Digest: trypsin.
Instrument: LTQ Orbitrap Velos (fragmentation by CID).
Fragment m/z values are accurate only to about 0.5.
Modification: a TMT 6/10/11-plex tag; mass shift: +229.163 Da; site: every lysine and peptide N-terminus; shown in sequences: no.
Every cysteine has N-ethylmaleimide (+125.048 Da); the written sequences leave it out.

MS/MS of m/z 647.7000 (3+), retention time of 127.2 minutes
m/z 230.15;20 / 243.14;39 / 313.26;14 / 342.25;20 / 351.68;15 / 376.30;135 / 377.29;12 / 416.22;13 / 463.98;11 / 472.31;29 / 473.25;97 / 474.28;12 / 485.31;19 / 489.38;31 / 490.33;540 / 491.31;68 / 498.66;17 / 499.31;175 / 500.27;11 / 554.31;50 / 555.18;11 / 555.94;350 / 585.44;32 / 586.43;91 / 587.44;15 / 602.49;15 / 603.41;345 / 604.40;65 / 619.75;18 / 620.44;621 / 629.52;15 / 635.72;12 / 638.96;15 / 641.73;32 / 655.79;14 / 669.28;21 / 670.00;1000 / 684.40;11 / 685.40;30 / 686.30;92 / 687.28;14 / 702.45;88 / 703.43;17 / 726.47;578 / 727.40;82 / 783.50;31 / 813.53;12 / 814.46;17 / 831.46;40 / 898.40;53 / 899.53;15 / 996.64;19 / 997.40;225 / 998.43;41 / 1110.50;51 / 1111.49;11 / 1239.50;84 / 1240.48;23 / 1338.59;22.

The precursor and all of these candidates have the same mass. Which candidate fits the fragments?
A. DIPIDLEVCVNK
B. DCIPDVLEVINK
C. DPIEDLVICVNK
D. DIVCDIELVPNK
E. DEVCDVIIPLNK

Option B.

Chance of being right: 0.99
Annotated peaks: [(376.30, "y1+"), (377.29, "y1+ 13C"), (472.31, "y2-H2O+"), (473.25, "y2-NH3+ or y6++"), (490.33, "y2+"), (491.31, "y2+ 13C"), (499.31, "b6++"), (555.94, "b7++"), (585.44, "y3-H2O+"), (586.43, "y3-NH3+"), (587.44, "y3-NH3+ 13C"), (603.41, "y3+"), (604.40, "y3+ 13C"), (620.44, "b8++"), (641.73, "precursor-H2O+++"), (670.00, "b9++"), (686.30, "b3+"), (687.28, "b3+ 13C"), (702.45, "y4+"), (703.43, "y4+ 13C"), (726.47, "b10++"), (831.46, "y5+"), (898.40, "b5+"), (899.53, "b5+ 13C"), (997.40, "b6+"), (998.43, "b6+ 13C"), (1110.50, "b7+"), (1111.49, "b7+ 13C"), (1239.50, "b8+"), (1240.48, "b8+ 13C"), (1338.59, "b9+")]